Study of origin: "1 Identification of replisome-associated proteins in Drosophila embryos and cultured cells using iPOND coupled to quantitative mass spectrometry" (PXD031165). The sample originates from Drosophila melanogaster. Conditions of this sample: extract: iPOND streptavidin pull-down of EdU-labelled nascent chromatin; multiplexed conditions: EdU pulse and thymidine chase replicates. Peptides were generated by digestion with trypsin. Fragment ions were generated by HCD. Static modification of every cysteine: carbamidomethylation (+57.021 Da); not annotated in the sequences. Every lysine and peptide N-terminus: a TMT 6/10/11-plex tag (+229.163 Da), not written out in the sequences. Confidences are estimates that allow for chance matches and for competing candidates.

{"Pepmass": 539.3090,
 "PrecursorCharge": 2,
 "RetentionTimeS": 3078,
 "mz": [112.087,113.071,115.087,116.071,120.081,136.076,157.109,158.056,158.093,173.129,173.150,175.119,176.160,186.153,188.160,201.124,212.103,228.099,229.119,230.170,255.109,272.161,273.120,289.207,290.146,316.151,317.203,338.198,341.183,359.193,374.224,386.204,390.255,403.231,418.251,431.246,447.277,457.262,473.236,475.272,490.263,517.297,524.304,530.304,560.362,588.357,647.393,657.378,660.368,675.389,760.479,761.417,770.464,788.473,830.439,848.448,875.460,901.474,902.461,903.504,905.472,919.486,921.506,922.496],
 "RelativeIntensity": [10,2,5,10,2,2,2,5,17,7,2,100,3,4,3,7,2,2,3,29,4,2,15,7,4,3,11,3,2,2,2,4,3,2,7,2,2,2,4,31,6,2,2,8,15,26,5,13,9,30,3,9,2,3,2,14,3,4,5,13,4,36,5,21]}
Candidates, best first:
- STGISLDR, 0.99
Modified residues: only the fixed ones
Chemical formula: C42[13C]4H81N12[15N]O16
Share of listed intensity explained: 73%
Precursor neutral mass: 1076.603 Da
Order not fixed by the main ion series: none
Annotated peaks: imm. R-NH3 (112.087); y1-H2O (157.109); y1-NH3 (158.093); internal IS-CO (173.129); y1 (175.119); internal IS (201.124); internal LD (229.119); cleaved tag (230.170); internal TGI (272.161); y2-NH3 (273.120); a1 (289.207); y2 (290.146); internal SLD (316.151); b1 (317.203); internal TGIS (359.193); y3-NH3 (386.204); a2 (390.255); y3 (403.231); b2 (418.251); a3 (447.277); b3-H2O (457.262); y4-NH3 (473.236); b3 (475.272); y4 (490.263); precursor-H2O++ (530.304); a4 (560.362); b4 (588.357); a5 (647.393); b5-H2O (657.378); y6 (660.368); b5 (675.389); a6 (760.479); y7 (761.417); b6-H2O (770.464); b6 (788.473); b7 (903.504)